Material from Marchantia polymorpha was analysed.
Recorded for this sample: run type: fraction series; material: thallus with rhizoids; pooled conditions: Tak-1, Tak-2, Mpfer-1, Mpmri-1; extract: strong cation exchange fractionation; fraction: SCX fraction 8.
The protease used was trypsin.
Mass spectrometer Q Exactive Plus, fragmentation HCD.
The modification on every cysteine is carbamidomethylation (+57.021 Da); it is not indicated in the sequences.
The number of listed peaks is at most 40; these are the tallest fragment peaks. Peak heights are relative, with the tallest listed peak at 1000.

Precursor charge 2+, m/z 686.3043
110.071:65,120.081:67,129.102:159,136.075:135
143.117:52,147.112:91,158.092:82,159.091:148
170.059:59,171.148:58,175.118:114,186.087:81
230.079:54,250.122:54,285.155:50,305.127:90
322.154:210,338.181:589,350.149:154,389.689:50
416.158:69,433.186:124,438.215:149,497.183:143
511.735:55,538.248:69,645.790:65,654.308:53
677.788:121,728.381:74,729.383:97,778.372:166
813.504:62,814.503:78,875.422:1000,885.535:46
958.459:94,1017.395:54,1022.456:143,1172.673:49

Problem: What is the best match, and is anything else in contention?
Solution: WYM[Oxidation]PPEVDYR
Est. probability: 0.99

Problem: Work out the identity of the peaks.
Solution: Imm-Y 136.075 | y1-17 158.092 | Imm-W 159.091 | y1 175.118 | a2 322.154 | y2 338.181 | b2 350.149 | y6^2+ 389.689 | b3-64 433.186 | y7^2+ 438.215 | b3 497.183 | y8^2+ 511.735 | internal-PPEVD 538.248 | precursor-64^2+ 654.308 | precursor-17^2+ 677.788 | y6 778.372 | y7 875.422 | y8-64 958.459 | y8 1022.456

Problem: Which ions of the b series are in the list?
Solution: b2 and b3.

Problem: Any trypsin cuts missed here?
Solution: Missed cleavages: none.

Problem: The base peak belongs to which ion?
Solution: At m/z 875.422 the ion is y7, which denotes the last 7 residues (PPEVDYR), charge 1+.